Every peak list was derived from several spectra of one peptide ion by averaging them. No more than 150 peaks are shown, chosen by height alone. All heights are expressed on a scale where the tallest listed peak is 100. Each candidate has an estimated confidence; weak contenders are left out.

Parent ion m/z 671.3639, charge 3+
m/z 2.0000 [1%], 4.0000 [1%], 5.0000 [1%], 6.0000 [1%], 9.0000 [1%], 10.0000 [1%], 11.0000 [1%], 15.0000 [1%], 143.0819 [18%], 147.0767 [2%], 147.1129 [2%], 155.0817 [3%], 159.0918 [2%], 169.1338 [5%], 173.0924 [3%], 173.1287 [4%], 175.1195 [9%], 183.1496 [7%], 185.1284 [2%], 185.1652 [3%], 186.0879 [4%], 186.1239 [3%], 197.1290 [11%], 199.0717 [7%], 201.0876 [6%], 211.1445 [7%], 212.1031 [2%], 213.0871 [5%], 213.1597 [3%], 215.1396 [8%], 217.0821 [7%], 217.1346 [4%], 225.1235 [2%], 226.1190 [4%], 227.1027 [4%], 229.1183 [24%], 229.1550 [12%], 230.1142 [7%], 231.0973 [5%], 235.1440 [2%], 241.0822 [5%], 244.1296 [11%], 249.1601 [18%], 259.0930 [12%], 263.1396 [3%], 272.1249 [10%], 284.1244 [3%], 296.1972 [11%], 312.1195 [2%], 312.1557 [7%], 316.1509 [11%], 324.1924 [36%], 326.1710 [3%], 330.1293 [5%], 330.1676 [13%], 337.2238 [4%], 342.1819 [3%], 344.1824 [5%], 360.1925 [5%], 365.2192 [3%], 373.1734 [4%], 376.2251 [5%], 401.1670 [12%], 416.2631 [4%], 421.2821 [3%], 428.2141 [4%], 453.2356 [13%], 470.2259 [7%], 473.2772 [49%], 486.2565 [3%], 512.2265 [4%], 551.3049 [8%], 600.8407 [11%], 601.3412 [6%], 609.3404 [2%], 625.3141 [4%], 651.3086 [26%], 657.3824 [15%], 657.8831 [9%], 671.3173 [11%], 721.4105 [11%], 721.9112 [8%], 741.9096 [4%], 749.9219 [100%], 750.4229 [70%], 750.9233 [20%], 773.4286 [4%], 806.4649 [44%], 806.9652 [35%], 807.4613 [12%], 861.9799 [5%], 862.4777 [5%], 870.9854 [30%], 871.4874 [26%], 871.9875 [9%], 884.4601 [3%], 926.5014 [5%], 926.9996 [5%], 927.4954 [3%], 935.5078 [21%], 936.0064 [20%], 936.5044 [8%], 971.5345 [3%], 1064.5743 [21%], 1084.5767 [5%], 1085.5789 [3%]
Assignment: AAEEIGQLVTVAREELQR (99%)
Chemical formula: C85H146N26O30; Monoisotopic mass: 2011.0698 Da; Cleavages seen: 10 of 17
Matched peaks: 143.0819 (b2), 173.0924 (int. AE-CO), 175.1195 (y1), 185.1652 (int. LV-CO), 186.0879 (int. GQ), 201.0876 (int. AE), 213.1597 (int. LV), 231.0973 (int. EE-CO), 241.0822 (int. EE-H2O), 244.1296 (a3), 259.0930 (int. EE), 272.1249 (b3), 312.1195 (int. AEE-H2O), 330.1293 (int. AEE), 373.1734 (a4), 401.1670 (b4), 416.2631 (y3), 428.2141 (int. EIGQ), 551.3049 (y9++), 600.8407 (y10++), 601.3412 (y10++ isotope), 657.3824 (y11++), 657.8831 (y11++ isotope), 721.4105 (y12++), 721.9112 (y12++ isotope), 749.9219 (y13++), 750.4229 (y13++ isotope), 750.9233 (y13++ 2nd isotope), 806.4649 (y14++), 806.9652 (y14++ isotope), 807.4613 (y14++ 2nd isotope), 861.9799 (y15-H2O++), 862.4777 (y15-H2O++ isotope), 870.9854 (y15++), 871.4874 (y15++ isotope), 871.9875 (y15++ 2nd isotope), 884.4601 (y7-NH3), 926.5014 (y16-H2O++), 926.9996 (y16-H2O++ isotope), 927.4954 (y16-H2O++ 2nd isotope), 935.5078 (y16++), 936.0064 (y16++ isotope), 936.5044 (y16++ 2nd isotope), 1084.5767 (y9-NH3), 1085.5789 (y9-NH3 isotope)

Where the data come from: The sample material stems from Escherichia coli. How were the ions fragmented? By HCD.